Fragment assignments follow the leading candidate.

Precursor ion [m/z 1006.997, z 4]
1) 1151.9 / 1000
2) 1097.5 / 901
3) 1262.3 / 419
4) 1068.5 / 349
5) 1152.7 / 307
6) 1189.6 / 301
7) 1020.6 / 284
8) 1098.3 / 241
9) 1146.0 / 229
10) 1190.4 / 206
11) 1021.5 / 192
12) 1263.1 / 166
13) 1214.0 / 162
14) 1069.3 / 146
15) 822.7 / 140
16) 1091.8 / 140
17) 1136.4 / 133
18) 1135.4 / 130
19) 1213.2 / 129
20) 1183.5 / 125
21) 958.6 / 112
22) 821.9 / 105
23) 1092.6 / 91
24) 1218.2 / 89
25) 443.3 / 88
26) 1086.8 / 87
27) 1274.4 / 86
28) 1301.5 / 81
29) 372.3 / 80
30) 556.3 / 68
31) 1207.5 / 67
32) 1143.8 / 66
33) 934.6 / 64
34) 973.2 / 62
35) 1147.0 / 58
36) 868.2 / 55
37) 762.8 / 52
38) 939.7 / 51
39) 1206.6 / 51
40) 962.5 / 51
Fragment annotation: y8 (1020.6) | y9 (1135.4) | y10 (1206.6) | y19^2 (1143.8) | y19^3 (762.8) | y22^2 (1301.5) | y22^3 (868.2) | y28^3 (1068.5) | y29^3 (1097.5) | y32^3 (1213.2) | y33^3 (1262.3) | b3-NH3 (372.3) | b4-NH3 (443.3) | b5-NH3 (556.3) | y30^3 or b31^3 (1151.9) | y31^3 or y10-NH3 (1189.6) | y8+i (1021.5)
Match: QLFALYSGNDVTDISDDRFPKPPEIAN(deam)GYVEHLFR
Confidence: 80%
Measured neutral mass: 4023.959 Da

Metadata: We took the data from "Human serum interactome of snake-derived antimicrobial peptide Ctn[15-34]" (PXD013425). The sample analysed here came from Homo sapiens. Proteolysis: trypsin. The peptide ions were fragmented by CID; the mass spectrometer was LTQ Orbitrap Velos. The fragment scans are low resolution (about ±0.5 m/z).